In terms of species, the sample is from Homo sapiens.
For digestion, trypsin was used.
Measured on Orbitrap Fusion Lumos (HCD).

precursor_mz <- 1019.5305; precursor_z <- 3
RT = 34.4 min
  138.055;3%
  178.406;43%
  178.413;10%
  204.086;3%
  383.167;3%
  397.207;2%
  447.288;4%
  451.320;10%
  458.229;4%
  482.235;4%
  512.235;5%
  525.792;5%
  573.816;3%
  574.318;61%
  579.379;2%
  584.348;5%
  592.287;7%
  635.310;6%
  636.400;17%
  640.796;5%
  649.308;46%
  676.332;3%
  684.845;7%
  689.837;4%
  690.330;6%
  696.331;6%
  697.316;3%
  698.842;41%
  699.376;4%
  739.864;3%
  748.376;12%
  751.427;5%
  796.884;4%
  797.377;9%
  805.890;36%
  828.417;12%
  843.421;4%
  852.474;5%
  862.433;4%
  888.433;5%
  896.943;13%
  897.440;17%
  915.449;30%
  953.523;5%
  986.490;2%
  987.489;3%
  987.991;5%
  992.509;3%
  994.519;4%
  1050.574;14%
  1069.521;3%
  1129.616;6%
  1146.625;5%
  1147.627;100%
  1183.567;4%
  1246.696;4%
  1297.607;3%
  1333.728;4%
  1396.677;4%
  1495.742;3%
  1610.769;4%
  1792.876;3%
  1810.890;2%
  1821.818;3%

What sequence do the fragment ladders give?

The precursor, m/z 1019.5305 with charge state 3+, has neutral mass 3055.570 Da.

Series: y; read from: C-terminus; start: water plus a proton (19.018):
y1 451.320: +432.302 = K(+304.21)
y2 579.379: +128.059 = Q
y3 636.400: +57.021 = G
y4 751.427: +115.027 = D
y5 852.474: +101.047 = T
y6 953.523: +101.049 = T
y7 1050.574: +97.051 = P
y8 1147.627: +97.053 = P
y9 1246.696: +99.069 = V
y10 1333.728: +87.032 = S
Spacing between the final y ion and MH+: 1722.85 = an unresolved gap

b-ion ladder, read starting at the N-terminus, from a single proton (1.007):
b2 447.288: +446.281 = a mass that would fit A + A, after taking off the terminal +304.21
b3 584.348: +137.060 = H
b4 699.376: +115.028 = D
b5 828.417: +129.041 = E
b6 915.449: +87.032 = S
b8 1069.521: +154.072 = a gap (could be G + P, in either order)
b9 1183.567: +114.046 = N
b10 1297.607: +114.040 = N
b11 1396.677: +99.070 = V
b12 1495.742: +99.065 = V
b13 1610.769: +115.027 = D
b15 1810.890: +200.121 = a gap (could be L/I + S, or T + V, in either order)

b 1610.769 plus y 1333.728 differs from the neutral mass plus two protons by 113.09 = L/I

What the steps support is {446.281}HDES{154.072}NNVVDLSVPPTTDGQK[TMTpro]; they leave the rest open. L = Leu or Ile.

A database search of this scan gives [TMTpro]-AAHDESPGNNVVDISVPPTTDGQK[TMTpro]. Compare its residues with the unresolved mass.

446.281 = [TMTpro]-AA (calculated 446.281)
154.072 = PG (calculated 154.074)
Total: 3055.571 Da calculated, 3055.570 Da from the precursor.

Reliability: secure
Assigned peaks: 383.167 [internal-PGNN], 397.207 [internal-PPTT], 447.288 [b2], 451.320 [y1], 458.229 [b6^2], 482.235 [internal-PGNNV], 512.235 [internal-PPTTD], 525.792 [y7^2], 574.318 [y8^2], 579.379 [y2], 584.348 [b3], 592.287 [b9^2], 636.400 [y3], 640.796 [b10-NH3^2], 649.308 [b10^2], 689.837 [b11-H2O^2], 690.330 [b11-NH3^2], 698.842 [b11^2], 699.376 [b4], 739.864 [b12-NH3^2], 748.376 [b12^2], 751.427 [y4], 796.884 [b13-H2O^2], 797.377 [b13-NH3^2], 805.890 [b13^2], 828.417 [b5], 852.474 [y5], 862.433 [b14^2], 896.943 [b15-H2O^2], 897.440 [b6-H2O], 915.449 [b6], 953.523 [y6], 1050.574 [y7], 1069.521 [b8], 1129.616 [y8-H2O], 1147.627 [y8], 1183.567 [b9], 1246.696 [y9], 1297.607 [b10], 1333.728 [y10], 1396.677 [b11], 1495.742 [b12], 1610.769 [b13], 1792.876 [b15-H2O], 1810.890 [b15]